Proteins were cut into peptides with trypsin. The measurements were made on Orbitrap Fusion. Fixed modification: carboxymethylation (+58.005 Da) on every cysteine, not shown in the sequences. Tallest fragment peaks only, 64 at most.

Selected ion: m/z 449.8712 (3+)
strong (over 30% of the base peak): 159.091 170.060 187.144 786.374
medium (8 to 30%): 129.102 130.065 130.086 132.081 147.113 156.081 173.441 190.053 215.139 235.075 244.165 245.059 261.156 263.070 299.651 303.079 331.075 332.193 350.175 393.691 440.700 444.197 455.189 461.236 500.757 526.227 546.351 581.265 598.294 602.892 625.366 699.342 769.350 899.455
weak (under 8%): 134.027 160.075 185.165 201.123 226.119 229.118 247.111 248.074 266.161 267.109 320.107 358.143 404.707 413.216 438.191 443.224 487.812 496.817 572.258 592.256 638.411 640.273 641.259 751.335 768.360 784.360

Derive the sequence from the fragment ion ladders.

The uncharged mass of the precursor at m/z 449.8712 (3+) is 1346.592 Da.

y series, read from the C-terminus, starting from water plus a proton (19.018):
y1 147.113: +128.095 = K
y2 261.156: +114.043 = N
y3 332.193: +71.037 = A
y4 461.236: +129.043 = E
y5 598.294: +137.058 = H
y6 699.342: +101.048 = T
y7 786.374: +87.032 = S
y8 899.455: +113.081 = L/I
From the end of the y ladder to the whole peptide (MH+): 448.14 = an unread stretch

Putting the steps together: <gap 448.14>LSTHEANK. This is not a full sequence. Leu and Ile weigh the same, so both are written L.

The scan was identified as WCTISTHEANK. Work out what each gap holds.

448.14 Da is WC(+58.01)T, whose residues add up to 448.142.
Peptide mass: 1346.592 Da (calculated).

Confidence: firm
Annotation:
ion	m/z
y7	786.374
immonium W	159.091
internal TI-CO	187.144
y7++	393.691
y1-H2O	129.102
y5	598.294
internal CT	263.070
internal CT-CO	235.075
y6	699.342
y4	461.236
y10++	581.265
y8	899.455
y5++	299.651
internal CT-H2O	245.059
y1	147.113
y3	332.193
y9++	500.757
y1-NH3	130.086
internal STHE	455.189
y7-NH3	769.350
internal TI	215.139
y2	261.156
y6++	350.175
a2	320.107
y4-H2O	443.224
y10-H2O++	572.258
internal HE	267.109
y7-H2O	768.360
internal IS	201.123